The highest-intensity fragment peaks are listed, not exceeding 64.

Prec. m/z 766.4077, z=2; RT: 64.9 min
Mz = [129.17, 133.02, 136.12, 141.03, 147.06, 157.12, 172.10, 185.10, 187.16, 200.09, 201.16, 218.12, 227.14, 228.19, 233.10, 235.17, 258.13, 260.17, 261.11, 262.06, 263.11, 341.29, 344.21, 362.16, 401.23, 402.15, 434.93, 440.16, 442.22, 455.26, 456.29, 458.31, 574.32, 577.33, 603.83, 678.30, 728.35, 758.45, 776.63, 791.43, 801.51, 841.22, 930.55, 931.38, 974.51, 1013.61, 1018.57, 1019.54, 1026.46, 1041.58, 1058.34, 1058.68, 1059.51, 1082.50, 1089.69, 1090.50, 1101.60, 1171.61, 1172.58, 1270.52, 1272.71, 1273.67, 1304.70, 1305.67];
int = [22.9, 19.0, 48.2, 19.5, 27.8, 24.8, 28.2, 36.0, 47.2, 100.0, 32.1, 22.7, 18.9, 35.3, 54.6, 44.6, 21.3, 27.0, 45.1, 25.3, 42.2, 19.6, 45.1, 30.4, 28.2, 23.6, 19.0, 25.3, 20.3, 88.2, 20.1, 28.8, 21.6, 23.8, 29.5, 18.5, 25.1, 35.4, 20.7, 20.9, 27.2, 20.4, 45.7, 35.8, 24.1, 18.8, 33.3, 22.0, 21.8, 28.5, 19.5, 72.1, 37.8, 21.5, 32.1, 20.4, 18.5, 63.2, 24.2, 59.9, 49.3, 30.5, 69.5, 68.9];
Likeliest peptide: IAEEAGAVSVMVLDK
Conf.: highly likely
Modified residues: none | Calculated mass: 1530.7963 Da | Explained intensity: 19% | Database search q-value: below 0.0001 | From protein: pyridoxal 5'-phosphate synthase (glutamine hydrolyzing) (Nmar_1479, A9A4S1) | Organism: Nitrosopumilus maritimus | Neutral mass: 1530.801 Da | Order not shown by the fragments: I1-A2, G6-V8, S9-M11, V12-L13
Assignments: y1 147.06, y7 791.43, y10 1018.57, y11 1089.69, b2 185.10, b11 1058.68, b13 1270.52, y1-H2O 129.17, a2 157.12, y10 iso1 1019.54, b11 iso1 1059.51, y11 iso1 1090.50

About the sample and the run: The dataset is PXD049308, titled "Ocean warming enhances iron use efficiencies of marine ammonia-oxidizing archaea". Sample organism: Nitrosopumilus maritimus SCM1. The sample: strain: SCM1; material: whole cells; medium: trace metal clean medium with 1 mM ammonia. The digest was prepared with trypsin. The peptides were measured on Orbitrap Fusion. Fragment masses are of low resolution, good to about 0.5 m/z.